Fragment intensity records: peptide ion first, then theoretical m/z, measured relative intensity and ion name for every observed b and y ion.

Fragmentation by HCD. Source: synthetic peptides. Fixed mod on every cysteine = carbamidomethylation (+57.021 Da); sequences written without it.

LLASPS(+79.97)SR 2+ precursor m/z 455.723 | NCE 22
175.119 3 y1
227.175 63 b2
263.605 3 y4++
298.213 13 b3
342.639 2 y6++
385.245 8 b4
399.181 6 y7++
429.149 1 y3
526.202 22 y4
613.234 27 y5
684.271 100 y6
797.355 9 y7

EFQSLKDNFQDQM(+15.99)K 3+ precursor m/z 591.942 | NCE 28
147.113 8 y1
277.118 9 b2
294.148 10 y2
333.150 4 y5++
405.177 11 b3
406.684 7 y6++
422.207 12 y3
537.234 50 y4
555.267 3 b9++
585.266 41 y9++
641.808 23 y10++
665.292 37 y5
676.810 25 b11++
685.324 100 y11++
740.839 51 b12++
749.354 41 y12++
812.361 9 y6
814.357 1 b13++
822.888 4 y13++
848.415 2 b7
926.404 7 y7
962.458 5 b8
1041.431 10 y8
1169.526 3 y9

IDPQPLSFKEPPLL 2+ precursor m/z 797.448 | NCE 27
132.102 4 y1
229.118 7 b2
245.186 7 y2
326.171 5 b3
342.239 10 y3
439.292 60 y4
454.230 17 b4
551.282 2 b5
568.334 2 y5
570.837 18 y10++
626.832 2 b11++
634.866 3 y11++
664.366 3 b6
683.392 91 y12++
696.429 5 y6
731.901 6 b13++
740.906 9 y13++
751.398 3 b7
843.497 8 y7
898.467 2 b8
930.529 13 y8
1043.614 4 y9
1140.666 100 y10
1155.604 7 b10
1252.657 2 b11
1268.725 2 y11
1365.778 3 y12

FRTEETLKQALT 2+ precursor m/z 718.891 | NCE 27
120.066 2 y1
233.150 6 y2
304.177 5 b2
405.224 2 b3
432.245 11 y4
503.272 4 b8++
534.267 8 b4
560.340 10 y5
567.306 49 y10++
602.820 84 b10++
645.357 53 y11++
659.362 100 b11++
663.310 15 b5
764.357 16 b6
877.441 72 b7
1005.536 56 b8
1133.595 10 b9
1204.632 5 b10

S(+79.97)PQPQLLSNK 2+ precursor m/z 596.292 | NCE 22
147.113 2 y1
261.156 3 y2
265.058 6 b2
348.188 13 y3
393.117 26 b3
400.237 4 y7++
461.272 8 y4
464.267 6 y8++
512.793 7 y9++
574.356 6 y5
618.228 2 b5
731.312 2 b6
799.467 100 y7
844.396 3 b7
927.526 3 y8

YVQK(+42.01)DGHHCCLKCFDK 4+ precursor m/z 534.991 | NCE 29
147.113 35 y1
262.140 12 y2
263.139 49 b2
391.198 4 b3
409.208 3 y3
487.878 20 y11+++
526.220 4 y12+++
565.743 16 y8++
569.239 15 y4
576.918 10 b13+++
582.922 66 y13+++
625.608 100 y14+++
625.941 100 b14+++
634.273 43 y9++
658.631 63 y15+++
697.334 9 y5
702.802 9 y10++
731.313 19 y11++
788.826 46 y12++
873.879 53 y13++
937.908 4 y14++
970.448 8 y7
1130.479 4 y8
1267.538 4 y9

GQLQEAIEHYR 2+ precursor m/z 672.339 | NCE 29
175.119 17 y1
186.087 100 b2
299.171 28 b3
338.182 18 y2
359.188 2 y5++
427.230 6 b4
459.227 2 y7++
475.241 28 y3
523.257 11 y8++
556.273 6 b5
579.799 41 y9++
604.284 46 y4
627.310 7 b6
643.828 12 y10++
717.368 36 y5
740.394 2 b7
788.405 74 y6
869.436 2 b8
917.448 100 y7
1006.495 3 b9
1045.506 78 y8
1158.590 45 y9
1169.559 3 b10

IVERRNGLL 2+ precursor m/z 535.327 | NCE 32
132.102 5 y1
213.160 6 b2
245.186 2 y2
327.706 3 b5++
364.730 30 y6++
384.727 3 b6++
413.238 2 b7++
429.251 2 y7++
478.785 100 y8++
572.352 3 y5
857.495 1 y7

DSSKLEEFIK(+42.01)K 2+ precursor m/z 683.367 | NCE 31
147.113 30 y1
203.066 5 b2
290.098 1 b3
317.218 100 y2
418.193 13 b4
430.302 20 y3
531.277 27 b5
538.821 29 y8++
577.371 25 y4
582.337 33 y9++
625.853 34 y10++
660.320 14 b6
706.413 29 y5
789.362 16 b7
835.456 66 y6
936.431 23 b8
948.540 87 y7
1049.515 26 b9
1076.635 14 y8
1163.667 8 y9
1219.620 11 b10

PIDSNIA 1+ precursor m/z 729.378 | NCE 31
211.144 33 b2
326.171 98 b3
413.203 40 b4
527.246 100 b5
640.330 66 b6

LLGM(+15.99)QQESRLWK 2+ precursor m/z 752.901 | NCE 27
147.113 25 y1
227.175 12 b2
284.197 12 b3
333.192 38 y2
530.266 12 b9++
586.808 25 b10++
611.306 12 y9++
639.817 100 y10++
679.848 25 b11++
689.409 25 y5
696.359 50 y11++
818.452 25 y6
946.510 25 y7
1074.569 25 y8
1172.609 25 b10
1278.626 38 y10
1358.688 25 b11

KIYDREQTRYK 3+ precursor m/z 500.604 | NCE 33
147.113 1 y1
242.186 1 b2
310.176 1 y2
490.767 14 y7++
548.281 6 y8++
567.325 1 y4
629.812 99 y9++
677.349 6 b10++
686.354 100 y10++
695.383 2 y5
824.426 2 y6